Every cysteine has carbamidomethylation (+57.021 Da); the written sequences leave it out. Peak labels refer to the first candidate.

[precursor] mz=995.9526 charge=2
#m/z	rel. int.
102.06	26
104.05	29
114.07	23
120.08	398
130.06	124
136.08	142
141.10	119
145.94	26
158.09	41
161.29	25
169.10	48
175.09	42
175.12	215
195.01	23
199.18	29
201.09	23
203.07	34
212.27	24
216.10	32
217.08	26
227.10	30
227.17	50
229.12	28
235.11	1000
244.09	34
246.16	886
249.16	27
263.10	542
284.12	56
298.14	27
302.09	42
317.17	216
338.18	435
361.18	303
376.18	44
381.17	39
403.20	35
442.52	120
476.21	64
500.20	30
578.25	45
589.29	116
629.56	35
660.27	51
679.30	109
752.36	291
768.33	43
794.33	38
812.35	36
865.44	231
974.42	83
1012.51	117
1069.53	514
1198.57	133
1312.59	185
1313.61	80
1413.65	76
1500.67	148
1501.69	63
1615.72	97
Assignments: a2 235.11 | y2 246.16 | b2 263.10 | y9 1069.53 | imm(F) 120.08 | y3 361.18 | y6 752.36 | y7 865.44 | y1 175.12 | imm(Y) 136.08 | y10 1198.57 | y8 1012.51 | y5 589.29 | b6 679.30 | y14 1615.72 | y12 1413.65 | y4 476.21 | b5 578.25 | b3 376.18 | int. DDA 302.09 | y1-NH3 158.09 | int. DS 203.07 | int. NE 244.09 | int. TN 216.10 | int. LD 229.12 | imm(E) 102.06
Shortlist:
* DFLDSTNEGFLYLDDAR	almost certain, 99%
Modifications: none
Formula: C88H127N21O32
Calculated mass: 1989.8956 Da
Share of listed intensity explained: 70%
Bonds covered: 14 of 16
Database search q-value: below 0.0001
From protein: 4Fe-4S ferredoxin-type domain-containing protein (HMPREF9195_02062, A0AA87TFS3)
Residues: 952-968
Precursor neutral mass: 1989.891 Da
Residues the ladder does not order: D1-F2, D4-S5

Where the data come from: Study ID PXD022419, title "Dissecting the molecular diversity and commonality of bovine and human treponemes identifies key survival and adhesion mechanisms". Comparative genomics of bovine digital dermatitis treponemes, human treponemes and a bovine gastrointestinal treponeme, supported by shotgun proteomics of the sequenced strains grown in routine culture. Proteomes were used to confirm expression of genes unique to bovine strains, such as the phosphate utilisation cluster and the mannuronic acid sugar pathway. The sample: material: cell pellet. Cleaved with trypsin. Mass spectrometer: Q Exactive.